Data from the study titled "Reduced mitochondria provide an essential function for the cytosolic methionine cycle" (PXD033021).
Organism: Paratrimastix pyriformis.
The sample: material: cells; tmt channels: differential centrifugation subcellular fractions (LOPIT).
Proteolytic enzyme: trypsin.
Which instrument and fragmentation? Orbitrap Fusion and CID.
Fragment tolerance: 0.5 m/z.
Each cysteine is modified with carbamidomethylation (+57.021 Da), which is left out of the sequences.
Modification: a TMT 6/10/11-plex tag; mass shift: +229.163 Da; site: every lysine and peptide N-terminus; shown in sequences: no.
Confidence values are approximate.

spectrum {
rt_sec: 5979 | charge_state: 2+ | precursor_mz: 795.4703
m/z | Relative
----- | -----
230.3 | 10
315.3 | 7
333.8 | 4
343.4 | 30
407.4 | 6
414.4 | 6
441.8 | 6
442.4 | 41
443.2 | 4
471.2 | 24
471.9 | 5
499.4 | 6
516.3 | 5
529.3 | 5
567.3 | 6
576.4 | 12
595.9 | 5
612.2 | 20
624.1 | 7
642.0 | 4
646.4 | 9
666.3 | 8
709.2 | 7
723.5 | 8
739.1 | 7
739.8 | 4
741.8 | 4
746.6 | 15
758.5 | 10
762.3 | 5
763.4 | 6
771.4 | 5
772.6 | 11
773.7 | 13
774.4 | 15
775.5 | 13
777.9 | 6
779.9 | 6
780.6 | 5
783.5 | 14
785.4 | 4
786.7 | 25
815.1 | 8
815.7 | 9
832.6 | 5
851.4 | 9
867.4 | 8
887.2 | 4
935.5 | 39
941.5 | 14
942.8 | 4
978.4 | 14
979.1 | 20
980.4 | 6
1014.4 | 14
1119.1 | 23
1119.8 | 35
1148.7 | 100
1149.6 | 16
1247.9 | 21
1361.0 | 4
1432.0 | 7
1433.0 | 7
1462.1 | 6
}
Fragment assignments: a1 = 315.3 | b1 = 343.4 | a2 = 414.4 | b2 = 442.4 | b5 = 723.5 | parent-H2O^2+ = 786.7 | b7 = 851.4 | y10 = 867.4 | y13 = 1148.7 | y13 iso1 = 1149.6 | y14 = 1247.9
Interpretation: LVPALAGPANGPAGR
Conf.: 0.90
Elemental formula: C68[13C]4H121N20[15N]O19; Calculated monoisotopic mass: 1588.9252 Da; Mass error: +0.5 ppm; Share of listed intensity explained: 34%; Bond coverage: 4 of 14; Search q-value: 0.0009; Protein: Uncharacterized protein (PAPYR_1802, A0ABQ8US66); Position in protein: 152-166; Species: Paratrimastix pyriformis; Residues the ladder does not order: P3-L5, A6-G7, P8-R15